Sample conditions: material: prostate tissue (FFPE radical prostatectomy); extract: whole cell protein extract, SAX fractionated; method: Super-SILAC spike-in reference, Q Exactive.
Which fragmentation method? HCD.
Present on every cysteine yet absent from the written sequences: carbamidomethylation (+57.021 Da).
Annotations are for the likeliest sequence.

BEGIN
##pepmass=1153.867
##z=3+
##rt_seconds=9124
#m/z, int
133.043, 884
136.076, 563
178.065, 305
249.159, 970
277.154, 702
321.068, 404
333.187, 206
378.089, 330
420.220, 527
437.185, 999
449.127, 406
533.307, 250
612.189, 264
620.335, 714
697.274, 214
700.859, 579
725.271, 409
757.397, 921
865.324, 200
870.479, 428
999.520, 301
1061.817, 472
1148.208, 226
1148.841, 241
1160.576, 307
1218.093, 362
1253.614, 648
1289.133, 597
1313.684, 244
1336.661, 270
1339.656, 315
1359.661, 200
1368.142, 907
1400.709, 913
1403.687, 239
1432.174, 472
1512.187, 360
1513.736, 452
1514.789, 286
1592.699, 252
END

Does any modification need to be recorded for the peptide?
Yes. Present: oxidation on M14.

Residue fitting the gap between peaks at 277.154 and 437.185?
Taking the difference yields 160.031, in agreement with cysteine (C) with carbamidomethylation, residue mass 160.031.

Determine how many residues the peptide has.
A total of 32 residues.

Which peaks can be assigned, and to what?
| m/z | ion |
|---|---|
| 333.187 | y3 +TGR |
| 420.220 | y4 +S |
| 533.307 | y5 +L |
| 620.335 | y6 +S |
| 757.397 | y7 +H |
| 870.479 | y8 +L |
| 999.520 | y9 +E |
| 1313.684 | y12 +SNL |
| 1400.709 | y13 +S |
| 700.859 | y13^2+ |
| 1160.576 | y21^2+ |
| 1218.093 | y22^2+ +D |
| 1253.614 | y23^2+ +A |
| 1289.133 | y24^2+ +A |
| 1339.656 | y25^2+ +T |
| 1368.142 | y26^2+ +G |
| 1403.687 | y27^2+ +A |
| 1432.174 | y28^2+ +G |
| 1512.187 | y29^2+ +C |
| 1061.817 | y30^3+ +C |
| 277.154 | b2 +IY |
| 437.185 | b3 +C |
| 725.271 | b6 +CGA |
| 1359.661 | y26-NH3^2+ |
| 865.324 | b8-H2O |
| 249.159 | a2 |
| 697.274 | a6 |
| 1148.208 | p-NH3^3+ |
| 321.068 | CC internal |
| 378.089 | CCG internal |
| 449.127 | CCGA internal |
| 133.043 | imm C(cam) |
| 136.076 | imm Y |

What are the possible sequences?
IYCCGAGTAADTDM(ox)TTQLISSNLELHSLSTGR - confident